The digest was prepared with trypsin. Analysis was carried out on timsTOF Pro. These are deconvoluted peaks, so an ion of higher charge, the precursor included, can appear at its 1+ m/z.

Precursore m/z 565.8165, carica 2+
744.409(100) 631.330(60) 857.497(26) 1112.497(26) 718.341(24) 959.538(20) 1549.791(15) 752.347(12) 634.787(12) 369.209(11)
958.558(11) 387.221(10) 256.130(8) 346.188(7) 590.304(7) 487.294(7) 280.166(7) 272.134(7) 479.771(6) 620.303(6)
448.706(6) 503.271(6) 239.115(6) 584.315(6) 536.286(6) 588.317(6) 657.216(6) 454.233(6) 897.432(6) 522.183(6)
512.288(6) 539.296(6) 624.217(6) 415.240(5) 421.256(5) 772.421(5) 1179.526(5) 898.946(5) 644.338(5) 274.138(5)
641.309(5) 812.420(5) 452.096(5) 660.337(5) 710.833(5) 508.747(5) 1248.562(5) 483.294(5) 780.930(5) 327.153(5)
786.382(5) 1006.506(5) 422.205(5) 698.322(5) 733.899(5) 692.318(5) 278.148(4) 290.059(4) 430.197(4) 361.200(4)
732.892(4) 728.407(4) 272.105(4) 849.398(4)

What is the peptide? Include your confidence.
ATTIIQAAWR
Assignment confidence: firm, 99%
Not ruled out: n/a

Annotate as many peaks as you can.
b3-H2O+ = 256.130 | b3+ = 274.138 | y2+ = 361.200 | b4-H2O+ = 369.209 | b4+ = 387.221 | y8++ = 479.771 | y4+ = 503.271 | y5+ = 631.330 | y6+ = 744.409 | y7+ = 857.497 | y8+ = 958.558

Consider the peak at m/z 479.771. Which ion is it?
The ion observed at m/z 479.771 is y8++. It represents the last 8 residues (TIIQAAWR), charge 2+.

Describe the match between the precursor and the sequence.
From the calculated m/z, 565.8195, an error of -5.3 ppm follows.